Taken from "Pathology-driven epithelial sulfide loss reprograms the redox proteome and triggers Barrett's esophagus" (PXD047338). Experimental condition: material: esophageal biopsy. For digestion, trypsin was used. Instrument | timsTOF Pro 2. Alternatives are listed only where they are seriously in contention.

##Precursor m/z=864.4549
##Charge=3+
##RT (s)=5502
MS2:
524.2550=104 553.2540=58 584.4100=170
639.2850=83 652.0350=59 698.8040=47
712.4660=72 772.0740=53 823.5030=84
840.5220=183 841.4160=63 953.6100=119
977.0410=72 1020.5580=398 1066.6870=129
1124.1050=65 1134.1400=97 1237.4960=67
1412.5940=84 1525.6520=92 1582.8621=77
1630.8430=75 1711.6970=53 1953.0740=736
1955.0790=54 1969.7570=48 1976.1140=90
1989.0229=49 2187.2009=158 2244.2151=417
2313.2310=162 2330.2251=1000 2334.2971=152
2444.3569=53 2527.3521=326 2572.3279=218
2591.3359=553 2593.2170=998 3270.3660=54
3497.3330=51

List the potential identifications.
M[+15.9949]LSGFSPM[+15.9949]EGTNQLLLQQPLVKK
Assignment confidence: 0.99
Not ruled out: -

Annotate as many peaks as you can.
584.4100 y5, 639.2850 b6, 712.4660 y6, 823.5030 y7-NH3, 840.5220 y7, 953.6100 y8, 977.0410 y17++, 1020.5580 y18++, 1066.6870 y9, 1412.5940 b13, 1525.6520 b14, 1953.0740 y17, 1976.1140 y18-CH4SO, 2187.2009 y19, 2244.2151 y20, 2313.2310 y21-H2O, 2444.3569 y22, 2591.3359 p

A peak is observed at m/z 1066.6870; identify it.
The peak at m/z 1066.6870 is y9: the last 9 residues (LLQQPLVKK), charge 1+.

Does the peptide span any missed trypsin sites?
The peptide has 1, after K22.